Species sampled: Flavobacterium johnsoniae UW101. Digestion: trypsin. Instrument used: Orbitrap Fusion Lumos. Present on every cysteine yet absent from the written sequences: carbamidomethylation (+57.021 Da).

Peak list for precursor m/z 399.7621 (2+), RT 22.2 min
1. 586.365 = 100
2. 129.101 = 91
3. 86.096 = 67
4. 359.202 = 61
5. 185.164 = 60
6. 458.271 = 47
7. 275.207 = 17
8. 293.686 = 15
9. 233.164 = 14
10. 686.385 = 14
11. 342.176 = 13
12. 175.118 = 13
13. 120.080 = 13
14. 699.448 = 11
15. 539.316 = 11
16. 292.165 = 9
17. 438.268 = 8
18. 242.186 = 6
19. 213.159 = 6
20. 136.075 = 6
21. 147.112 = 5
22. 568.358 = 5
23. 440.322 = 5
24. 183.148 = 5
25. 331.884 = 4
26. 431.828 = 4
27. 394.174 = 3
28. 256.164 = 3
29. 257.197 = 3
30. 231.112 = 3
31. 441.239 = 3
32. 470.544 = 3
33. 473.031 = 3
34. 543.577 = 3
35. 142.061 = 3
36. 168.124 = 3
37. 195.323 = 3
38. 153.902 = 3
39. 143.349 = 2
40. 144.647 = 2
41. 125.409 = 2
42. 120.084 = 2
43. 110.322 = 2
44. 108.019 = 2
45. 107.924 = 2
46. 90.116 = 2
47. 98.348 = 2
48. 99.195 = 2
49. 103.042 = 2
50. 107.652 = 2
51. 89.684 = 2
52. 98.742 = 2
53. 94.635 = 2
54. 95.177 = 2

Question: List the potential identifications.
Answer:
- VIKVPSR [99%]

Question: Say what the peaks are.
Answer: 86.096 [imm(L/I)]; 175.118 [y1]; 185.164 [a2]; 213.159 [b2]; 242.186 [internal IK]; 293.686 [y5++]; 342.176 [y3-NH3]; 359.202 [y3]; 440.322 [b4]; 458.271 [y4]; 568.358 [y5-H2O]; 586.365 [y5]; 699.448 [y6]